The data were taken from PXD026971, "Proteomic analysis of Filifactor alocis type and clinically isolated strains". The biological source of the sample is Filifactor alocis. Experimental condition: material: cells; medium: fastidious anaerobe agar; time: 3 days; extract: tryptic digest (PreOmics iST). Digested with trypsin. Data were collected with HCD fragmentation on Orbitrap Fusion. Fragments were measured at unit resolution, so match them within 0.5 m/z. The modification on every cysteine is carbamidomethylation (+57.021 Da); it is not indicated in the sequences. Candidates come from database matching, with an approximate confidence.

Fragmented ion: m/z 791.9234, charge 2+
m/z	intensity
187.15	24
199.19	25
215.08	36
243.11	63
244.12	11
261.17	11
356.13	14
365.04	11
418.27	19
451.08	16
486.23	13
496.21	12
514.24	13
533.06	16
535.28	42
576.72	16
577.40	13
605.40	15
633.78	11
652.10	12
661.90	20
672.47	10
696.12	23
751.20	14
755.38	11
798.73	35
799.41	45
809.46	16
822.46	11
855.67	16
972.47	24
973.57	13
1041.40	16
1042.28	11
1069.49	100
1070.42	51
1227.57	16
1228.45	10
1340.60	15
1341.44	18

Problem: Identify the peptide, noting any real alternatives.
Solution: LELGTPYLYDVATK (high)

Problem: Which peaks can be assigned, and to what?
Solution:
mz,ion
215.08,a2
243.11,b2
356.13,b3
418.27,y4
486.23,a5
496.21,b5-H2O
514.24,b5
535.28,y9^2
576.72,y10-H2O^2
605.40,y11-H2O^2
661.90,y12-H2O^2
809.46,y7
972.47,y8
973.57,y8 isotope
1069.49,y9
1070.42,y9 isotope
1227.57,y11
1228.45,y11 isotope
1340.60,y12